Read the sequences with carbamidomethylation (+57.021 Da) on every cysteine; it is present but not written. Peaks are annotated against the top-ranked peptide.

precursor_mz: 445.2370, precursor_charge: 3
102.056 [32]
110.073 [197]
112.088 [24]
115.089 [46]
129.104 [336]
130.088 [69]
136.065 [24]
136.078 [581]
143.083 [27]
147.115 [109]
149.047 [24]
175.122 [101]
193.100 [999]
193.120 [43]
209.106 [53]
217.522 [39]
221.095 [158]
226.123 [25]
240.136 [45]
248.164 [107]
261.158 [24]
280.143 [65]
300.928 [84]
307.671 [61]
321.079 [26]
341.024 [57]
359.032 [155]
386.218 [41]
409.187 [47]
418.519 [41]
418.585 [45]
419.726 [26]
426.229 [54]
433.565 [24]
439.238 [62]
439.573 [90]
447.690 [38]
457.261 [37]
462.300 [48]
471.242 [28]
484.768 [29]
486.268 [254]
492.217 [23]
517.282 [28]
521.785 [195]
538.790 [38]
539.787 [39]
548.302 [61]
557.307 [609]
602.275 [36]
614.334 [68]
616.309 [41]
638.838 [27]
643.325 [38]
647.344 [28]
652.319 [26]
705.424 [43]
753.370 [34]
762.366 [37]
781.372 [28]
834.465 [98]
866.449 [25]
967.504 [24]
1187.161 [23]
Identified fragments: 147.115 = y1 +K, 248.164 = y2 +T, 462.300 = y4 +TL, 705.424 = y6 +KD, 834.465 = y7 +E, 486.268 = y8(2+) +H, 521.785 = y9(2+) +A, 557.307 = y10(2+) +A, 638.838 = y11(2+) +Y, 426.229 = y11(3+), 221.095 = b2 +GY, 129.104 = y1-H2O, 130.088 = y1-NH3, 548.302 = y10-H2O(2+), 193.100 = a2, 115.089 = internal-AA-CO, 143.083 = internal-AA, 209.106 = internal-AH, 280.143 = internal-AAH, 409.187 = internal-AAHE, 102.056 = immonium E, 110.073 = immonium H, 136.078 = immonium Y
Call: GYAAHEKDTLTK
Probability: 99%
Theoretical neutral mass: 1332.6674 Da; Bonds covered: 9 of 11; Species: Carnobacterium maltaromaticum

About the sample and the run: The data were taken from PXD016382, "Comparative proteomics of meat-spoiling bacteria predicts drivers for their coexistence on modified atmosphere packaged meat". Digest: trypsin. Spectra were recorded on Q Exactive HF-X using HCD fragmentation.